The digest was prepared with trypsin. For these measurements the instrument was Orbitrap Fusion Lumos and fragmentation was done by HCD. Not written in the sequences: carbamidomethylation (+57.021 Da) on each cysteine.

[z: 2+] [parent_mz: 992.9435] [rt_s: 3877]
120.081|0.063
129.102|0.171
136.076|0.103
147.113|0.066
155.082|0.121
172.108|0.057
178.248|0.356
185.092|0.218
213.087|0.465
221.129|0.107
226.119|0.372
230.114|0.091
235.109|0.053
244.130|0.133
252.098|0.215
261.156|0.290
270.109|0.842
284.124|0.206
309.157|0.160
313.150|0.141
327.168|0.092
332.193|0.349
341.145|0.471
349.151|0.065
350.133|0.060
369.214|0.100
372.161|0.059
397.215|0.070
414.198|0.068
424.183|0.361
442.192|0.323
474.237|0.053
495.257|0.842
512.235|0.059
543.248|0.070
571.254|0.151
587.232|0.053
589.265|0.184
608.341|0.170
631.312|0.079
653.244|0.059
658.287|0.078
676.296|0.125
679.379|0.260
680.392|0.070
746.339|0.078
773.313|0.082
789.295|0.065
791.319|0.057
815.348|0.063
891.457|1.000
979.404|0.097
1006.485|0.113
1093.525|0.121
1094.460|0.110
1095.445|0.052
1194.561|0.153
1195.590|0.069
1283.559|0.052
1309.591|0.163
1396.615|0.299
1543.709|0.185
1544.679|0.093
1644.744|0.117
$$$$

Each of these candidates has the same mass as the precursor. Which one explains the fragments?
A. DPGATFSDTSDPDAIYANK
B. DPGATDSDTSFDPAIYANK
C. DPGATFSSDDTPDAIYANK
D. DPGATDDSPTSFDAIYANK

(A)
The b and y ions that match come to 22 for A, 13 for B, 17 for C and 12 for D.

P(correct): 99%
Assignments: y8 = 891.457, b3 = 270.109, y4 = 495.257, b4 = 341.145, b2 = 213.087, internal PGA = 226.119, b5-18 = 424.183, y3 = 332.193, b5 = 442.192, y13 = 1396.615, y2 = 261.156, y6 = 679.379, a2 = 185.092, b3-18 = 252.098, internal PDA = 284.124, y14 = 1543.709, b6 = 589.265, y1-18 = 129.102, y5 = 608.341, y12 = 1309.591, y11 = 1194.561, b6-18 = 571.254, a4 = 313.150, y2-17 = 244.130, b7 = 676.296, y10 = 1093.525, internal PG = 155.082, y15 = 1644.744, y9 = 1006.485, imm Y = 136.076, b10 = 979.404, internal PGAT = 327.168, internal GAT = 230.114, b8-18 = 773.313, internal PDAIYA = 631.312, b7-18 = 658.287, a5 = 414.198, y1 = 147.113, internal YAN = 349.151, imm F = 120.081, internal FSD = 350.133, b8 = 791.319, internal FS = 235.109, internal PGATF = 474.237